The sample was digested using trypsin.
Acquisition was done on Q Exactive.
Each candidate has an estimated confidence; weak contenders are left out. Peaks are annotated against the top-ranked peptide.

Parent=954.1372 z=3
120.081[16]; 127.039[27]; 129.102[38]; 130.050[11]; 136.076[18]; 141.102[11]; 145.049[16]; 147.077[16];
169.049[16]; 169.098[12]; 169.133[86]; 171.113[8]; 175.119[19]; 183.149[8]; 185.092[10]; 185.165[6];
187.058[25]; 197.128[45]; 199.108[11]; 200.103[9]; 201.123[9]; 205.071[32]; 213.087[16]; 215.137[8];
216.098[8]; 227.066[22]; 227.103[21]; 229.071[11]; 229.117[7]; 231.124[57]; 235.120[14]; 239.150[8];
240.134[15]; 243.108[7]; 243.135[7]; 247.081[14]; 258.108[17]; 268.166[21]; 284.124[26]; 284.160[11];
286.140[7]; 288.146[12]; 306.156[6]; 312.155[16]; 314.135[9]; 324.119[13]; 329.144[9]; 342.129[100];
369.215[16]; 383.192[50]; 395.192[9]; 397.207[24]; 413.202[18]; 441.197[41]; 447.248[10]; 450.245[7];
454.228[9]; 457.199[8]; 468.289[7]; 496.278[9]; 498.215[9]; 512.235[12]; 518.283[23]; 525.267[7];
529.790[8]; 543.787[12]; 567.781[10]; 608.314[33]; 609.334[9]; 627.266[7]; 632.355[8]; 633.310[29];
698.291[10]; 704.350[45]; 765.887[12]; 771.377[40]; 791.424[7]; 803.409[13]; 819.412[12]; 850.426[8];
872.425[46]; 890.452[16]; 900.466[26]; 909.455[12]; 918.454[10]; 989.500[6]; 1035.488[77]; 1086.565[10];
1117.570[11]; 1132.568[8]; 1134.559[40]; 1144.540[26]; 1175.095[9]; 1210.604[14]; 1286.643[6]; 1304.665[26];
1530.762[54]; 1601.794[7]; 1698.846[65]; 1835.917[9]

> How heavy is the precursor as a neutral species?
2859.390 Da [(m/z − 1.00728) × 3].

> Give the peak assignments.
y1 175.12, y4 450.25, y6 608.31, y7 771.38, y8 872.43, y9 1035.49, y10 1134.56, y10^2+ 567.78, y12 1304.67, y14 1530.76, y14^2+ 765.89, y15 1601.79, y16 1698.85, y17 1835.92, y17^2+ 918.45, y21^2+ 1117.57, y22^2+ 1175.10, y23^2+ 1210.60, b1 130.05, b3 342.13, b4 441.20, b5 512.24, b6 627.27, b7 698.29, y12-18 1286.64, y17-18^2+ 909.46, b2-18 227.07, b3-18 324.12, b11-18 1144.54, a3 314.14, a4 413.20, int(PA-28) 141.10, int(PA) 169.10, int(PV-28) 169.13, int(VA) 171.11, int(DP-28) 185.09, int(PV) 197.13, int(PE-28) 199.11, int(AQ) 200.10, int(DP) 213.09, int(PE) 227.10, int(HP) 235.12, int(ADA) 258.11, int(PVA) 268.17, int(PEG) 284.12, int(VAD) 286.14, int(HPA) 306.16, int(DPV) 312.16, int(ADAA) 329.14, int(DPVA) 383.19, int(PAPE) 395.19, int(PEGL) 397.21, int(PVADA) 454.23, int(PEGLV) 496.28, int(PVADAA) 525.27, imm(F) 120.08, imm(Y) 136.08

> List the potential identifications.
#1 [Acetyl]-SDPVADAAQKHPAPEGLVYTYGTAGFR	confident, 99%

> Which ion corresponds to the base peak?
m/z 342.129 corresponds to b3, i.e. the first 3 residues (SDP), charge 1+.

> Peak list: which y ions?
y1, y4, y6, y7, y8, y9, y10, y12, y14, y15, y16, y17, y21, y22 and y23.

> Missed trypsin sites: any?
It contains 1, located after K10.

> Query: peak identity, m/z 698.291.
The peak at m/z 698.291 is the ion b7, which here means the first 7 residues (SDPVADA), charge 1+.